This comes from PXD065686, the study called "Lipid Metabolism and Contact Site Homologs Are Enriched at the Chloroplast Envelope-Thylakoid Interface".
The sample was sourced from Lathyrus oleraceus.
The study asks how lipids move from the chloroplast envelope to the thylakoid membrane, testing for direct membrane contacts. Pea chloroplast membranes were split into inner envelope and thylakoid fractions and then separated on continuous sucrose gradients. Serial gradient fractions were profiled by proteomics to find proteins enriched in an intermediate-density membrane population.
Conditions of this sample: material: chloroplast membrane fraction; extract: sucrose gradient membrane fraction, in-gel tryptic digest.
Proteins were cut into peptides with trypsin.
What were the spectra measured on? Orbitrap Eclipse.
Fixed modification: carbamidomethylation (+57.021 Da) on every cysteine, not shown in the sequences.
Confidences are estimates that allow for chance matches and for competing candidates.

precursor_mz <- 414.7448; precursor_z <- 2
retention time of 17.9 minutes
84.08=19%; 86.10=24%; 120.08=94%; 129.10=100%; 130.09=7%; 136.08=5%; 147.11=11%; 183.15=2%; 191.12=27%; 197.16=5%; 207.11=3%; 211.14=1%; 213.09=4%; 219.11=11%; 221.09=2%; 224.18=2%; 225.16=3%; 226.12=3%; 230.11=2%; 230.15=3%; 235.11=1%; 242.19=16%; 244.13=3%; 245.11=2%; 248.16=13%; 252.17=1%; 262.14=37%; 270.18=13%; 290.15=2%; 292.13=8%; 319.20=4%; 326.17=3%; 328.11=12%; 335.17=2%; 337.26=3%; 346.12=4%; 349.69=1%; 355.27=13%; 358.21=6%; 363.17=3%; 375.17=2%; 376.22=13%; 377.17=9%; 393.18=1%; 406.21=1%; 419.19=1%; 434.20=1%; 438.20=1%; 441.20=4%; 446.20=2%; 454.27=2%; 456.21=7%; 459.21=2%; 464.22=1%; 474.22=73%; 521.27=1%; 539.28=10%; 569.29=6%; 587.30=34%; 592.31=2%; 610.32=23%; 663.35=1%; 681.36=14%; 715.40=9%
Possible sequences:
1. IKIPDDK: 99%
Modified residues: none
Theoretical neutral mass: 827.4753 Da
Mass error: -0.3 ppm
Backbone bonds with an ion: 6 of 6
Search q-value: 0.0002
Organism: Pisum sativum
Precursor neutral mass: 827.475 Da
Fragment annotation:
84.08=19% <immonium K-NH3>; 86.10=24% <immonium L/I>; 120.08=94% <?>; 129.10=100% <y1-H2O>; 130.09=7% <y1-NH3>; 136.08=5% <?>; 147.11=11% <y1>; 183.15=2% <?>; 191.12=27% <?>; 197.16=5% <?>; 207.11=3% <?>; 211.14=1% <?>; 213.09=4% <?>; 219.11=11% <?>; 221.09=2% <?>; 224.18=2% <b2-H2O>; 225.16=3% <b2-NH3>; 226.12=3% <?>; 230.11=2% <?>; 230.15=3% <?>; 235.11=1% <?>; 242.19=16% <b2>; 244.13=3% <y2-H2O>; 245.11=2% <y2-NH3>; 248.16=13% <?>; 252.17=1% <?>; 262.14=37% <y2>; 270.18=13% <?>; 290.15=2% <?>; 292.13=8% <?>; 319.20=4% <?>; 326.17=3% <internal IPD>; 328.11=12% <internal PDD>; 335.17=2% <?>; 337.26=3% <b3-H2O>; 346.12=4% <?>; 349.69=1% <y6-NH3++>; 355.27=13% <b3>; 358.21=6% <y6++>; 363.17=3% <?>; 375.17=2% <?>; 376.22=13% <?>; 377.17=9% <y3>; 393.18=1% <?>; 406.21=1% <?>; 419.19=1% <?>; 434.20=1% <?>; 438.20=1% <?>; 441.20=4% <internal IPDD>; 446.20=2% <?>; 454.27=2% <internal KIPD>; 456.21=7% <y4-H2O>; 459.21=2% <?>; 464.22=1% <?>; 474.22=73% <y4>; 521.27=1% <?>; 539.28=10% <?>; 569.29=6% <y5-H2O>; 587.30=34% <y5>; 592.31=2% <?>; 610.32=23% <?>; 663.35=1% <?>; 681.36=14% <?>; 715.40=9% <y6>
Probably co-isolated: FAAYGATK (2+, m/z 414.72): b2 219.11, y2 248.16, b3 290.15, y3 319.20, y4 376.22, y5 539.28, y6 610.32, y7 681.36